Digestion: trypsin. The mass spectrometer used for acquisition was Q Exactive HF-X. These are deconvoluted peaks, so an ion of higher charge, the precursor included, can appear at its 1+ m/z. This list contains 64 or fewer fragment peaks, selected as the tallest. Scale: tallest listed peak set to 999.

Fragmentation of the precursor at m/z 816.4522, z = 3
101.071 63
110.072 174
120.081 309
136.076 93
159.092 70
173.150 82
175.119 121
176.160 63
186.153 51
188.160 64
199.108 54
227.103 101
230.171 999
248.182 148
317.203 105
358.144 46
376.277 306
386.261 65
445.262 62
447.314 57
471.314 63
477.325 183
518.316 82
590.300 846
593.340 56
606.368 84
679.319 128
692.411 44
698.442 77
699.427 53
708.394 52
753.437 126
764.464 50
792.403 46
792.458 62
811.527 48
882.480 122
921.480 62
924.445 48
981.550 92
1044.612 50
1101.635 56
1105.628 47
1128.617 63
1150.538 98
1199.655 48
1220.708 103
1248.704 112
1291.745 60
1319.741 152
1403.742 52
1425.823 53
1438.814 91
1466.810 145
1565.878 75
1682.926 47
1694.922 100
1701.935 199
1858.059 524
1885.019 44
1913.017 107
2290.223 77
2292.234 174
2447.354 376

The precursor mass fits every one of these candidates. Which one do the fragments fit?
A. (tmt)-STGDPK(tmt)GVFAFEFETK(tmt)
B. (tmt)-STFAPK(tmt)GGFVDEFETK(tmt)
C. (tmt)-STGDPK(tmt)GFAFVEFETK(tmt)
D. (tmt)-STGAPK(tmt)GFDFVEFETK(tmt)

C fits best. Number of matched b and y ions: 14 for A, 9 for B, 19 for C and 13 for D.

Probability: 99%
Explained peaks: tag ion (230.171); b4 (590.300); y12 (1858.059); prec (2447.354); imm. F (120.081); y1 (376.277); y2 (477.325); b9 (1319.741); b10 (1466.810); y4 (753.437); y5 (882.480); b8 (1248.704); b1 (317.203); a8 (1220.708); b12 (1694.922); y6 (981.550); a10 (1438.814); y3 (606.368); b11 (1565.878); y7 (1128.617); a9 (1291.745); b7 (1101.635); y10 (1403.742); b6 (1044.612); y8 (1199.655)